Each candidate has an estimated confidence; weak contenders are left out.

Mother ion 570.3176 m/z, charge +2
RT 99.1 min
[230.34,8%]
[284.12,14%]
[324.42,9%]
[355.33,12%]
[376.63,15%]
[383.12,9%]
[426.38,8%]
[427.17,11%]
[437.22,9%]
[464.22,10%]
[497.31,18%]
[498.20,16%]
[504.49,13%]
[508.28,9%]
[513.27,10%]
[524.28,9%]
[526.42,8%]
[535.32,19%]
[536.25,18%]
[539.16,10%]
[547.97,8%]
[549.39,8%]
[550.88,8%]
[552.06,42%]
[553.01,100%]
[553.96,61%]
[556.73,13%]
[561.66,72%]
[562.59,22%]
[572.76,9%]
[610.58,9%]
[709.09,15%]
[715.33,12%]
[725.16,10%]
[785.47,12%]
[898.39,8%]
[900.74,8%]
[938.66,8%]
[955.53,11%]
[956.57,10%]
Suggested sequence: ALTDELAALGR[+10.0083] (near certain)
Mods: a heavy SILAC label on R11
Elemental formula: C42[13C]6H84N10[15N]4O17
Cleavages seen: 4 of 10
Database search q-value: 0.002
Protein: Estradiol 17-beta-dehydrogenase 11 (Hsd17b11, Q9EQ06)
Labelled peaks:
355.33  y3
383.12  b4-H2O
426.38  y4
497.31  y5
561.66  parent-H2O 2+
785.47  b8
898.39  b9
955.53  y9 or b10

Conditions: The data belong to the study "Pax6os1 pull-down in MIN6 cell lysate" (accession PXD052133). Organism(s): Mus musculus. RNA pull-down to identify proteins binding the lncRNA Pax6os1 in the mouse insulinoma beta cell line MIN6. In vitro transcribed aptamer-tagged Pax6os1 or a control Slc16a1 3' UTR RNA was incubated with heavy or light SILAC-labelled MIN6 lysates respectively, and the eluates were mixed and analysed in two replicate sets. Protein digestion was performed with trypsin. Fragmentation was carried out by CID, with Orbitrap Fusion as the instrument. Fragment tolerance: 0.5 m/z.